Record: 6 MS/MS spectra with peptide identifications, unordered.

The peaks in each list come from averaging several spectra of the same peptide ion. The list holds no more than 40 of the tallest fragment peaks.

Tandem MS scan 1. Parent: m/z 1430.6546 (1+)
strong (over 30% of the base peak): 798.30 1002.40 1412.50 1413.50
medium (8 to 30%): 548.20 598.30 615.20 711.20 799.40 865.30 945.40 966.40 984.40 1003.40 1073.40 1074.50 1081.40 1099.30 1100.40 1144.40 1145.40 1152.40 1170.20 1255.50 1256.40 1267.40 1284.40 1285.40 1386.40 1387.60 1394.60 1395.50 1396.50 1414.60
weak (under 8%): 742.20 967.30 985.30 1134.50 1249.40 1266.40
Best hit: TGQAAGFSYTDANK
Probability correct: 0.99
Fragment matches: 548.20 = y5; 711.20 = y6; 798.30 = y7; 945.40 = y8; 1002.40 = y9; 1073.40 = y10; 1144.40 = y11; 1099.30 = b11; 1284.40 = b13; 1255.50 = y12-NH3; 615.20 = b7-H2O; 865.30 = b9-H2O; 966.40 = b10-H2O; 1081.40 = b11-H2O; 1152.40 = b12-H2O; 1266.40 = b13-H2O; 984.40 = b10 or y9-H2O; 1412.50 = precursor-H2O; 1413.50 = precursor-NH3; 799.40 = y7+i; 1003.40 = y9+i; 1074.50 = y10+i; 1100.40 = b11+i; 1145.40 = y11+i; 1256.40 = y12-NH3+i

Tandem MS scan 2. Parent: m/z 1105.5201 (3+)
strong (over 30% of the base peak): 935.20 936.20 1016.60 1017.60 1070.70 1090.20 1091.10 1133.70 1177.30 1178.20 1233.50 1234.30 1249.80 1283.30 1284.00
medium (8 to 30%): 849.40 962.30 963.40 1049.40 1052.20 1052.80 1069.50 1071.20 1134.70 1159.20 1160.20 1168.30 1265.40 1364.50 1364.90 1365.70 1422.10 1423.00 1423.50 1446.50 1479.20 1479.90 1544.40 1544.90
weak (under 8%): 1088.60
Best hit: VQMLDYVISSFYPEIQAAHTC[+57.0215]DTDNIQR
Probability correct: 0.90
Fragment matches: 935.20 = y16²⁺; 1016.60 = y17²⁺; 1090.20 = y18²⁺; 1133.70 = y19²⁺; 1177.30 = y20²⁺; 1233.50 = y21²⁺; 1364.90 = y23²⁺; 1422.10 = y24²⁺; 1544.40 = y26²⁺; 849.40 = b7; 962.30 = b8; 1049.40 = b9; 1446.50 = b12; 1265.40 = b11-H2O; 1283.30 = y22²⁺ or b11; 963.40 = b8+i

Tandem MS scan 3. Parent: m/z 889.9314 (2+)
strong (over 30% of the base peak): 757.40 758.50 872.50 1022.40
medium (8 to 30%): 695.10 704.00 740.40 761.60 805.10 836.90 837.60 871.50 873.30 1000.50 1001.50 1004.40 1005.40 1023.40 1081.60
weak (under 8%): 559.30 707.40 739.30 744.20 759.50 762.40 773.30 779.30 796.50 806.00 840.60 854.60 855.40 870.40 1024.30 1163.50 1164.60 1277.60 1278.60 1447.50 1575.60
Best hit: VASDENYKDPTNLQGK
Probability correct: 0.99
Fragment matches: 559.30 = y5; 757.40 = y7; 872.50 = y8; 1000.50 = y9; 1163.50 = y10; 1277.60 = y11; 704.00 = y12²⁺; 761.60 = y13²⁺; 805.10 = y14²⁺; 840.60 = y15²⁺; 779.30 = b7; 1022.40 = b9; 1447.50 = b13; 1575.60 = b14; 739.30 = y7-H2O; 740.40 = y7-NH3; 695.10 = y12-H2O²⁺; 1004.40 = b9-H2O; 758.50 = y7+i; 1001.50 = y9+i; 1023.40 = b9+i; 1164.60 = y10+i; 1278.60 = y11+i

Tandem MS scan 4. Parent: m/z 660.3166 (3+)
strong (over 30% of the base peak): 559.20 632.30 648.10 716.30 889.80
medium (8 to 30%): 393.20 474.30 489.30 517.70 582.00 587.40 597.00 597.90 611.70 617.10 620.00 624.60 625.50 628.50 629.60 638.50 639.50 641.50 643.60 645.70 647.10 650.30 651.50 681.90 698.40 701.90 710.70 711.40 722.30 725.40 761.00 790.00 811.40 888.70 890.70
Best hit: TEEVASVTQGPSAYPASER
Probability correct: 0.99
Fragment matches: 559.20 = y5; 722.30 = y6; 489.30 = y9²⁺; 517.70 = y10²⁺; 582.00 = y11²⁺; 632.30 = y12²⁺; 681.90 = y13²⁺; 725.40 = y14²⁺; 761.00 = y15²⁺; 617.10 = b6; 716.30 = b7; 629.60 = b13²⁺; 710.70 = b14²⁺; 698.40 = b7-H2O

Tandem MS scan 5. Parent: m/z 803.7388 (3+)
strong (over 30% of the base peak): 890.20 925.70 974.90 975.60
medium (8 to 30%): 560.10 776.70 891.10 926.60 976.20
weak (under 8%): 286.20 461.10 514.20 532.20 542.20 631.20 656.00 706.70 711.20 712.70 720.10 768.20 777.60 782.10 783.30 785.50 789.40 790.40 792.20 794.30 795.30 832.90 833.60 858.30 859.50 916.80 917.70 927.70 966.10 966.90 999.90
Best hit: Q[-17.0265]YGEVANLLQGVMNVLEHFHK
Probability correct: 0.90
Fragment matches: 656.00 = y11²⁺; 776.70 = y13²⁺; 832.90 = y14²⁺; 890.20 = y15²⁺; 925.70 = y16²⁺; 974.90 = y17²⁺; 461.10 = b4; 560.10 = b5; 631.20 = b6; 858.30 = b8; 542.20 = b5-H2O

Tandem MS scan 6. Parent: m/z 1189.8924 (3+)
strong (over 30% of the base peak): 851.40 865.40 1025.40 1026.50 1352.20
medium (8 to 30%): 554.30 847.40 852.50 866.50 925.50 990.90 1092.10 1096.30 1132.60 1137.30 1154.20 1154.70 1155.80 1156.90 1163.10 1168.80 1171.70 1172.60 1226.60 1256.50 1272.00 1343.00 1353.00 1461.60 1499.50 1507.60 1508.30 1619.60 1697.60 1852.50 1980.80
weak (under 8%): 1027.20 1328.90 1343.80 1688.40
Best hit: TPPLGSAQVPLADC[+57.0215]VLTFLAMEC[+57.0215]AC[+57.0215]PDVDTYR
Probability correct: 0.90
Fragment matches: 554.30 = y4; 865.40 = y7; 1025.40 = y8; 1256.50 = y10; 1508.30 = y26²⁺; 851.40 = b9; 1132.60 = b12; 990.90 = b19²⁺; 1092.10 = b21²⁺; 1156.90 = b22²⁺; 1272.00 = b24²⁺; 1352.20 = b25²⁺; 1507.60 = b28²⁺; 1697.60 = b31²⁺; 847.40 = y7-H2O; 925.50 = b18-H2O²⁺; 1688.40 = b31-H2O²⁺; 852.50 = b9+i; 866.50 = y7+i

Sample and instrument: organism=Rattus norvegicus. Precursor fragmentation: CID. Fragment tolerance: 0.5 m/z.